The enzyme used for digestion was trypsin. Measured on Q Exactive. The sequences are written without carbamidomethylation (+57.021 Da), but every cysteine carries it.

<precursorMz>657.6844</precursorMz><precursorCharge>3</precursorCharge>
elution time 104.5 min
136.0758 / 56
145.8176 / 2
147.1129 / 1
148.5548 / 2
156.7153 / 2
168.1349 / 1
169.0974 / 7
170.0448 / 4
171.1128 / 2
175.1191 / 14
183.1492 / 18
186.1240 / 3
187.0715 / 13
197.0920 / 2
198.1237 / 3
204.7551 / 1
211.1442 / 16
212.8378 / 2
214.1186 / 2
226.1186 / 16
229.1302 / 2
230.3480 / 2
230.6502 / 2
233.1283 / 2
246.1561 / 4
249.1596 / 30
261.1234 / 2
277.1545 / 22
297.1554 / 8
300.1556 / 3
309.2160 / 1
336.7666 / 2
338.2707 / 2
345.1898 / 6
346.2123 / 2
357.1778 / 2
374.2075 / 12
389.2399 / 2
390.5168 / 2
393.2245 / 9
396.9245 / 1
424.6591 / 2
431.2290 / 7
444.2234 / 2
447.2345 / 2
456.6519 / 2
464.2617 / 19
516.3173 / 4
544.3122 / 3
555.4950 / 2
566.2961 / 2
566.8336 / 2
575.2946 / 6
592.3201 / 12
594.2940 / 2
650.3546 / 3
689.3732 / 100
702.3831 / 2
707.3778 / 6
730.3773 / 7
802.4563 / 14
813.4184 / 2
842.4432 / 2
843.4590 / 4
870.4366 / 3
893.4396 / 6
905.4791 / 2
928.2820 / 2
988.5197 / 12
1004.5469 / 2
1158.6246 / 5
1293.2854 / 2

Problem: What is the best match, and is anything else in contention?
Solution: YLYPLYGLGELPQAFAR
P(correct): 0.99
Runners-up: n/a

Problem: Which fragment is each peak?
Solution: 689.3732 = y6, 136.0758 = immonium Y, 249.1596 = a2, 277.1545 = b2, 464.2617 = y4, 183.1492 = internal-PL-CO, 226.1186 = internal-PQ, 211.1442 = internal-PL, 175.1191 = y1, 802.4563 = y7, 187.0715 = internal-GE, 988.5197 = y9, 592.3201 = y5, 374.2075 = internal-LYP, 393.2245 = y3, 297.1554 = internal-PQA, 431.2290 = internal-PLYG, 345.1898 = y6^2+, 575.2946 = y5-NH3, 1158.6246 = y11, 246.1561 = y2, 544.3122 = internal-PLYGL, 300.1556 = internal-LGE, 650.3546 = b5, 198.1237 = internal-PQ-CO, 870.4366 = b7, 261.1234 = internal-YP, 171.1128 = internal-GL, 229.1302 = y2-NH3, 444.2234 = internal-PQAF, 813.4184 = b6, 357.1778 = internal-GLGE, 233.1283 = internal-YP-CO, 842.4432 = a7, 447.2345 = y4-NH3